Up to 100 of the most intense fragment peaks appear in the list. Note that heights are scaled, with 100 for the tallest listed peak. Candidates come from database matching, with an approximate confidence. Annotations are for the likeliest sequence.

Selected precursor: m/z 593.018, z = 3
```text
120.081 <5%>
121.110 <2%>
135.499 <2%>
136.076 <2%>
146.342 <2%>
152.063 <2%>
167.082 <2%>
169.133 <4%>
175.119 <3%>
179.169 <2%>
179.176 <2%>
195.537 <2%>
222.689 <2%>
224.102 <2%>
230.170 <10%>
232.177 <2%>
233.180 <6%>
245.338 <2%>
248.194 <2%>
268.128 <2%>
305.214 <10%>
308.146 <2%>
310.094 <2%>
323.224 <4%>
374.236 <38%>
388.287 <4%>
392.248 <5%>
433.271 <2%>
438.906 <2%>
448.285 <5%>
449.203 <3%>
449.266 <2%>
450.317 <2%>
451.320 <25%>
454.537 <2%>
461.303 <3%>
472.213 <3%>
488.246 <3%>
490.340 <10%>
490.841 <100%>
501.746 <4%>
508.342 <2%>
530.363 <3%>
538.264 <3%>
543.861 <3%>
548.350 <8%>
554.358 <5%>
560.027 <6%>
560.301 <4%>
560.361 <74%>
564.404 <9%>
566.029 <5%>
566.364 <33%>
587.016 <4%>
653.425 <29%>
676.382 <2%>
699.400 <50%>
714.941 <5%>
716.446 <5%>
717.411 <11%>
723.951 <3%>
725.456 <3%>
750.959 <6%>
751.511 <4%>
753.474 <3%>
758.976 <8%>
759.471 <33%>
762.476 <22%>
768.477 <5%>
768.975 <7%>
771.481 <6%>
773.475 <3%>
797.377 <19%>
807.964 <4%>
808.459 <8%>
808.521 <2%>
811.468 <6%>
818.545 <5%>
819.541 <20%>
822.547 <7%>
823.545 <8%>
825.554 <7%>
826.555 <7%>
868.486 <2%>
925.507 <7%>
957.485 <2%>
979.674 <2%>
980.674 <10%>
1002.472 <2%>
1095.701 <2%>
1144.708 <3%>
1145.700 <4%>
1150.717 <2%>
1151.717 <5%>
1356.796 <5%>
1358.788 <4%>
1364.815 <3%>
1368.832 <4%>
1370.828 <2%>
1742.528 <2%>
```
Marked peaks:
  451.320 y1
  980.674 y3
  490.841 y3²⁺
  1095.701 y4
  548.350 y4²⁺
  653.425 y6²⁺
  472.213 b1
  797.377 b4
  699.400 b4-H3PO4
  560.361 precursor-H3PO4³⁺
  587.016 precursor-H2O³⁺
  530.363 internal-PK(tmtpro)
  305.214 tag ion
First choice: (tmtpro)-S(ph)PLDPK(tmtpro)K(tmtpro)
How sure: 0.80
Runners-up: nothing close
Observed mass: 1776.032 Da

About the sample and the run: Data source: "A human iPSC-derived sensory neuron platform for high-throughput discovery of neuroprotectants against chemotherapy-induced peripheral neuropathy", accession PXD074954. The analysed material came from Homo sapiens. Sample conditions: run type: fraction series; extract: Fe-NTA phosphopeptide enrichment; fraction: 9. The proteins underwent trypsin digestion. Instrument: Orbitrap Ascend; fragmentation: HCD.